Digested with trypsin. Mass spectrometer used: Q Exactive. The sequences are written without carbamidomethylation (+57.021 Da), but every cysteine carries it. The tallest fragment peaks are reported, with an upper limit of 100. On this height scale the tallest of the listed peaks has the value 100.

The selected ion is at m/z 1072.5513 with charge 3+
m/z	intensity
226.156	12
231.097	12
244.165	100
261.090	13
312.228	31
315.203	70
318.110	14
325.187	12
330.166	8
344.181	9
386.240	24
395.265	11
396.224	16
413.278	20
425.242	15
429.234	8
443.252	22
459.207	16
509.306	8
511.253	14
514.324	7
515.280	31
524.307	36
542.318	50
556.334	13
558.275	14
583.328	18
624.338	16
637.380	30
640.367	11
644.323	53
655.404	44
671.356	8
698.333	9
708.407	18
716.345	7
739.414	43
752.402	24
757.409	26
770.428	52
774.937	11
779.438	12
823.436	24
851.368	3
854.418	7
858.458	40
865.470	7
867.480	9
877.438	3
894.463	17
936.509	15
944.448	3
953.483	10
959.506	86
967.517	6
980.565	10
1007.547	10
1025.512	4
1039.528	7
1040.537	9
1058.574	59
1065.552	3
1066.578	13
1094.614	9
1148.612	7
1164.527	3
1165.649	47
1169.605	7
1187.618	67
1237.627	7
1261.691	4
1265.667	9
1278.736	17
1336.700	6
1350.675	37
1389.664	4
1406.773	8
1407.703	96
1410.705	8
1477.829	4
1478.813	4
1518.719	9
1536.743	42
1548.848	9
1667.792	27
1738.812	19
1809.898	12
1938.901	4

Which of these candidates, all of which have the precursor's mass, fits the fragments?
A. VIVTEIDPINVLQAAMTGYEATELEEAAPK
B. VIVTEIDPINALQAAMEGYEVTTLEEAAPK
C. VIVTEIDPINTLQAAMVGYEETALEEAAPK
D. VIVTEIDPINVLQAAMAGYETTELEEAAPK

VIVTEIDPINALQAAMEGYEVTTLEEAAPK, option B. The counts of b and y ions that match are 14 for A, 28 for B, 14 for C and 14 for D.

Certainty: firm, 99%
Matched peaks: 226.16 [y2-H2O] | 231.10 [internal TE] | 244.17 [y2] | 261.09 [internal ME] | 312.23 [b3] | 315.20 [y3] | 318.11 [internal MEG] | 325.19 [internal PIN] | 330.17 [internal VTE] | 344.18 [internal TEI] | 386.24 [y4] | 395.27 [b4-H2O] | 396.22 [internal PINA] | 413.28 [b4] | 443.25 [internal IVTE] | 459.21 [internal TEID] | 509.31 [internal PINAL] | 514.32 [a5] | 515.28 [y5] | 524.31 [b5-H2O] | 542.32 [b5] | 644.32 [y6] | 655.40 [b6] | 757.41 [y7] | 770.43 [b7] | 858.46 [y8] | 867.48 [b8] | 959.51 [y9] | 980.57 [b9] | 1039.53 [y29³⁺] | 1058.57 [y10] | 1094.61 [b10] | 1148.61 [b11-NH3] | 1165.65 [b11] | 1169.61 [y11-H2O] | 1187.62 [y11] | 1261.69 [b12-NH3] | 1278.74 [b12] | 1350.68 [y12] | 1406.77 [b13] | 1407.70 [y13] | 1477.83 [b14] | 1518.72 [y14-H2O] | 1536.74 [y14] | 1548.85 [b15] | 1667.79 [y15] | 1738.81 [y16]